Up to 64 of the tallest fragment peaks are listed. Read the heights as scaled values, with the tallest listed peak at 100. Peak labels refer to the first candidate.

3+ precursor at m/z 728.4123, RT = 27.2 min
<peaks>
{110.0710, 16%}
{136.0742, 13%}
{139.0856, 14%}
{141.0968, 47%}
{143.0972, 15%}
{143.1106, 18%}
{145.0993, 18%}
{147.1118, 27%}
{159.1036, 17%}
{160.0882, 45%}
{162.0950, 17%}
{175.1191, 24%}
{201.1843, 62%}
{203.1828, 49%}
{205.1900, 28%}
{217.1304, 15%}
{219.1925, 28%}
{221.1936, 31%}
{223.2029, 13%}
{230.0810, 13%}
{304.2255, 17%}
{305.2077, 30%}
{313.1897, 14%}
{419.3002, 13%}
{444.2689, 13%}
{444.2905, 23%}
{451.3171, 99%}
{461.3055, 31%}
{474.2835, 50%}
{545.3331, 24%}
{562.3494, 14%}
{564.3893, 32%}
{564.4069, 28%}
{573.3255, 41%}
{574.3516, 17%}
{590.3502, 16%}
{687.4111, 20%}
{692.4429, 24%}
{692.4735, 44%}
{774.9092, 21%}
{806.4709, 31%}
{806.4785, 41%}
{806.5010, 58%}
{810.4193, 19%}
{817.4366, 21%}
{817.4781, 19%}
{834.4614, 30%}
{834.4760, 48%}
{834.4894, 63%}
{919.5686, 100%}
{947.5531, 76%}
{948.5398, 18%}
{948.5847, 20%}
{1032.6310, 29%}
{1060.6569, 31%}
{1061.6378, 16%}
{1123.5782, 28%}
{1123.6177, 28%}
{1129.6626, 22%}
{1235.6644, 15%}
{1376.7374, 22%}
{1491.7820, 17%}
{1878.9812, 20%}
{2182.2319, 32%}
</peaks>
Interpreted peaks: 451.3171 y1; 461.3055 b1; 474.2835 b5²⁺; 564.4069 y2; 573.3255 b2-NH3; 574.3516 b7²⁺; 590.3502 b2; 687.4111 b3; 692.4735 y4; 774.9092 b12²⁺; 806.4785 a4; 810.4193 b13²⁺; 817.4366 b4-NH3; 834.4760 b4; 919.5686 a5; 947.5531 b5; 1060.6569 b6; 1123.5782 y9; 1129.6626 b7-H2O; 1376.7374 b10; 1491.7820 b11
Candidate: [iTRAQ8plex]-REPFLLSGGDDGALK[iTRAQ8plex]
ID confidence: 99%
Mods: an iTRAQ 8-plex tag on the N-terminus and an iTRAQ 8-plex tag on K15
Precursor error: -2.6 ppm
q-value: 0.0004
Protein match: Glutamate-rich WD repeat-containing protein 1 (Grwd1, Q810D6)
Species: Mus musculus

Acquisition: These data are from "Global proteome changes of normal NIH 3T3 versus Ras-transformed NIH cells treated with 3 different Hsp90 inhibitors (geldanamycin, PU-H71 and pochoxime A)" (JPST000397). The sample derives from Mus musculus. Sample conditions: material: cultured fibroblast cells; time: 24 h treatment; medium: DMEM with 10% fetal bovine serum; mixed in run: normal NIH-3T3 and Ras-transformed NIH-3T3 cells treated with vehicle (DMSO), geldanamycin, PU-H71 or pochoxime A. Protease used: trypsin. MS used: TripleTOF 5600.